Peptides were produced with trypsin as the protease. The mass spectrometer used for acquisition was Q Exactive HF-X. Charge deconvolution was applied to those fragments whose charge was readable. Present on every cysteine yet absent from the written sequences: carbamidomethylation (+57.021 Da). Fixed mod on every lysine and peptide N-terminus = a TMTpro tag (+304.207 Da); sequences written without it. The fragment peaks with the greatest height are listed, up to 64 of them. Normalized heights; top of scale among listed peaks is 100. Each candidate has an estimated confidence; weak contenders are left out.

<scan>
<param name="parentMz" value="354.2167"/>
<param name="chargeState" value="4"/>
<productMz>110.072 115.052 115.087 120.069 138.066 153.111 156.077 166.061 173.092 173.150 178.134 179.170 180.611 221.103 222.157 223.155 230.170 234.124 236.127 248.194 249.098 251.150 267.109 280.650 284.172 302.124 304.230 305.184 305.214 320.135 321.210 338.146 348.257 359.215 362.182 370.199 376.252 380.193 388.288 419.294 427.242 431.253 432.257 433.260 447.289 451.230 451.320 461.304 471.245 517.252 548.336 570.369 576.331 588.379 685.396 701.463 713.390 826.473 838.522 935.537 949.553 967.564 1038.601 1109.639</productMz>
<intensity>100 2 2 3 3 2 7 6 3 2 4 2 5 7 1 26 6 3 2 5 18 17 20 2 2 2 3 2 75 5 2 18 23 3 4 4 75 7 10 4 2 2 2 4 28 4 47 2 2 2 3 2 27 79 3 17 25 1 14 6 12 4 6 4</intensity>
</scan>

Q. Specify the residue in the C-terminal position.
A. Residue: lysine (K).

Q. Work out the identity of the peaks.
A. immonium H (110.072), internal-HI-CO (223.155), internal-EH-H2O (249.098), internal-HI (251.150), internal-EH (267.109), cleaved tag (305.214), internal-AEH-H2O (320.135), internal-AEH (338.146), a_1 (348.257), internal-EHI-H2O (362.182), b_1 (376.252), internal-EHI (380.193), a_2 (419.294), b_2 (447.289), internal-AEHI (451.230), y_1 (451.320), internal-EHIH (517.252), a_3 (548.336), y_2-H2O (570.369), b_3 (576.331), y_2 (588.379), a_4 (685.396), y_3 (701.463), b_4 (713.390), b_5 (826.473), y_4 (838.522), y_5-H2O (949.553), y_5 (967.564), y_6 (1038.601)

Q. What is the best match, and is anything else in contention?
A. AAEHIHK - 99%

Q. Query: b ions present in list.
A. b1, b2, b3, b4 and b5.

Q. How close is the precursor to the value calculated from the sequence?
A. The error is -0.6 ppm, given a calculated m/z of 354.2169.